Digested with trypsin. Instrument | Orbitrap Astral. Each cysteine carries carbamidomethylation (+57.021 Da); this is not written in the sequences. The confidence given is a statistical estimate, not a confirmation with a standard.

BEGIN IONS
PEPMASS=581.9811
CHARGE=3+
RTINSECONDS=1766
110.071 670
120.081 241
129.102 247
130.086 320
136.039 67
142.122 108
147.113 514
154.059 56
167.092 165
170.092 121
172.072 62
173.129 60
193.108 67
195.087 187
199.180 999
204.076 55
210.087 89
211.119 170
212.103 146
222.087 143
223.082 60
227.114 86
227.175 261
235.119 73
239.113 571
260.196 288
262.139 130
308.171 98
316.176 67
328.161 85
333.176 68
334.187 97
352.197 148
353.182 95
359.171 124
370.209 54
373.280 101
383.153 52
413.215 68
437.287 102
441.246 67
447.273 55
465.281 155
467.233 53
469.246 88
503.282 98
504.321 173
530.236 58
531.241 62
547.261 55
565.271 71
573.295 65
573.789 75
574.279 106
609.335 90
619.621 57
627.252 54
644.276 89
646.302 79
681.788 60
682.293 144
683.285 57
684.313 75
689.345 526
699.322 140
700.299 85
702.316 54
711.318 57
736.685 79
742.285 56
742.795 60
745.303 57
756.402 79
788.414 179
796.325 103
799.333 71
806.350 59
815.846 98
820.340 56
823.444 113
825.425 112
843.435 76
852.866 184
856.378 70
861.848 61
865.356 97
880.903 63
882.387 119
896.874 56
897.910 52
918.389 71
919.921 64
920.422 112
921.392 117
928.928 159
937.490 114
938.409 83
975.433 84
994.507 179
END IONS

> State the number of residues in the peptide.
It has 18 residues.

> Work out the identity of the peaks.
147.113 y1 +K, 262.139 y2 +D, 333.176 y3 +A, 167.092 y3^2+, 503.282 y5 +GL, 689.345 y7 +GE, 788.414 y8 +V, 370.209 b4, 441.246 b5 +A, 609.335 b7 +PA, 756.402 b8 +F, 843.435 b9 +S, 129.102 y1-H2O, 130.086 y1-NH3, 352.197 b4-H2O, 353.182 b4-NH3, 825.425 b9-H2O, 328.161 int. GAQA, 120.081 imm. F

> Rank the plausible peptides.
IGAQAPAFSLVGEGLADK (confidence 99%)